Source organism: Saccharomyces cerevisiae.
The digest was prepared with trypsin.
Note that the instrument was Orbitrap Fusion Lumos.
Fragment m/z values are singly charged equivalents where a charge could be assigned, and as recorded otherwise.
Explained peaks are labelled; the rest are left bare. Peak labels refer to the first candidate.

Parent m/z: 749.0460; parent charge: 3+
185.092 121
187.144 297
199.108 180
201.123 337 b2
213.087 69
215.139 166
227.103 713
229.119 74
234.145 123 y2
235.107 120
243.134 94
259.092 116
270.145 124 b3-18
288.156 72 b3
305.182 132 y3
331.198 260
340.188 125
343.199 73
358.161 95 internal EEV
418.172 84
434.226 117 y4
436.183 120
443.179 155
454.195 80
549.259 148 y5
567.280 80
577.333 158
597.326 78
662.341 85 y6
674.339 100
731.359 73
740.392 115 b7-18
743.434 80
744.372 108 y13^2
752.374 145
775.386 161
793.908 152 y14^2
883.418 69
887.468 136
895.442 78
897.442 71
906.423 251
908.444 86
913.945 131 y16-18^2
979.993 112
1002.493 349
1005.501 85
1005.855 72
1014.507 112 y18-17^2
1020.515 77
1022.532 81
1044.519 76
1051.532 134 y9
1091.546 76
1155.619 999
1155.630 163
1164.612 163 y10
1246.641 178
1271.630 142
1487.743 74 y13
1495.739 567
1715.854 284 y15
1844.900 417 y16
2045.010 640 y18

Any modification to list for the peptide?
Negative.

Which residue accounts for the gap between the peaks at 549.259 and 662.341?
The residue mass of leucine or isoleucine (L/I) is 113.084, which matches the gap of 113.082.

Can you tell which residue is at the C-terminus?
Lysine (K)

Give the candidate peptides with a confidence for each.
SLSLEEVEGHLFEIIDEASK [0.99]

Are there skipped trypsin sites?
No missed cleavages.